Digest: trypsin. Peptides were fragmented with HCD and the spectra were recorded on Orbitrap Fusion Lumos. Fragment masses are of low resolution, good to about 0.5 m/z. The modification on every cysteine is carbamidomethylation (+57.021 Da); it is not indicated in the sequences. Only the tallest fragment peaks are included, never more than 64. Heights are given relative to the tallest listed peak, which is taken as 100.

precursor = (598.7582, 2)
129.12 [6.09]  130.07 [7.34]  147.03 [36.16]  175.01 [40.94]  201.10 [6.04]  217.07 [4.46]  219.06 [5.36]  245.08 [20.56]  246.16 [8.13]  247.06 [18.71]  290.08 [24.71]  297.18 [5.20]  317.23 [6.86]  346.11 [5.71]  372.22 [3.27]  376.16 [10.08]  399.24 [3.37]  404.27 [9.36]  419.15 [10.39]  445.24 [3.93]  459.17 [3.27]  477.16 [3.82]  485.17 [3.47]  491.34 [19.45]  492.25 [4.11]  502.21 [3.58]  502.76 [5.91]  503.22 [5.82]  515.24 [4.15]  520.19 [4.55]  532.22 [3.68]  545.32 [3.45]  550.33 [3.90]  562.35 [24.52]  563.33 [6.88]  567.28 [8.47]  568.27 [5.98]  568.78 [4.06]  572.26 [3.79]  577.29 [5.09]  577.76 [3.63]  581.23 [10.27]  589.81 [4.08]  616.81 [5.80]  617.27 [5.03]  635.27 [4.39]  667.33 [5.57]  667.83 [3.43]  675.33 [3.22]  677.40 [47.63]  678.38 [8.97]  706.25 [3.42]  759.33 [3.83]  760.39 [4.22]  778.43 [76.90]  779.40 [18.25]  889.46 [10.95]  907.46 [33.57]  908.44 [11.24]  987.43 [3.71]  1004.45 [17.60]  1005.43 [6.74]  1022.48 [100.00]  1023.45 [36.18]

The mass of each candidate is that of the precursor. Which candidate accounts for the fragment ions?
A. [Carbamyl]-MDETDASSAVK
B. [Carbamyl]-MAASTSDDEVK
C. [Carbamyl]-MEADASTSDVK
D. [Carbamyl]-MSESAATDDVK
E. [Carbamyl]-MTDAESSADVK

Select A ([Carbamyl]-MDETDASSAVK).

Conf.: high, 90%
Fragment assignments:
- y10, 1022.48
- y8, 778.43
- y7, 677.40
- b1, 175.01
- y10+i, 1023.45
- a1 or y1, 147.03
- y9, 907.46
- b2, 290.08
- y6, 562.35
- y5, 491.34
- y8+i, 779.40
- y10-H2O, 1004.45
- y9+i, 908.44
- y9-H2O, 889.46
- b3, 419.15
- y4, 404.27
- y7+i, 678.38
- y2, 246.16
- y1-NH3, 130.07
- y6+i, 563.33
- y3, 317.23
- y1-H2O, 129.12
- b5-H2O, 617.27
- b4, 520.19
- b5, 635.27
- y8-H2O, 760.39
- precursor-H2O^2, 589.81
- b4-H2O, 502.21
- y6-NH3, 545.32
- b6, 706.25